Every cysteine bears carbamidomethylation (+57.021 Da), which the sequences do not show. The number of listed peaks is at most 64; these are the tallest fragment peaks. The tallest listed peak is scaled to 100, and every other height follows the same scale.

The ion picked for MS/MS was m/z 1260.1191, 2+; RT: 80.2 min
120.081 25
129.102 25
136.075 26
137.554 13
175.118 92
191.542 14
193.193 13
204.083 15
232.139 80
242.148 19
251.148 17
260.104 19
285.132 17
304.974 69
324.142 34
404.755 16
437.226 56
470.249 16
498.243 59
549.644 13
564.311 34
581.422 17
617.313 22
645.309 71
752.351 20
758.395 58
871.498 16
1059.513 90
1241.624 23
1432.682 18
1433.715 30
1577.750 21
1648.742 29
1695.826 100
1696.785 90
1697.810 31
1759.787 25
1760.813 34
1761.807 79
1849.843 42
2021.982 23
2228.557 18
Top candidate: VNFHFILFNNVDGHLYELDGR
Confidence: 0.90
PTMs: none
Precursor error: -6.2 ppm
Explained intensity: 40%
Backbone bonds with an ion: 8 of 20
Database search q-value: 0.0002
Species: Mus musculus
Annotated peaks:
120.081 25 Imm-F
129.102 25 unassigned
136.075 26 Imm-Y
137.554 13 unassigned
175.118 92 y1
191.542 14 unassigned
193.193 13 unassigned
204.083 15 unassigned
232.139 80 y2
242.148 19 unassigned
251.148 17 unassigned
260.104 19 unassigned
285.132 17 unassigned
304.974 69 unassigned
324.142 34 unassigned
404.755 16 unassigned
437.226 56 unassigned
470.249 16 a4
498.243 59 b4
549.644 13 unassigned
564.311 34 unassigned
581.422 17 unassigned
617.313 22 a5
645.309 71 b5
752.351 20 y6
758.395 58 b6
871.498 16 unassigned
1059.513 90 y9
1241.624 23 unassigned
1432.682 18 unassigned
1433.715 30 unassigned
1577.750 21 unassigned
1648.742 29 y14
1695.826 100 unassigned
1696.785 90 unassigned
1697.810 31 unassigned
1759.787 25 unassigned
1760.813 34 unassigned
1761.807 79 unassigned
1849.843 42 unassigned
2021.982 23 y17
2228.557 18 unassigned

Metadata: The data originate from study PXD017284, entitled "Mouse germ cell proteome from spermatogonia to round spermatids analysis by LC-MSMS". Taxon: Mus musculus. Experimental condition: material: male germ cells; fraction: fraction 4. Digestion protease: trypsin. Acquisition details: instrument Q Exactive HF, fragmentation HCD.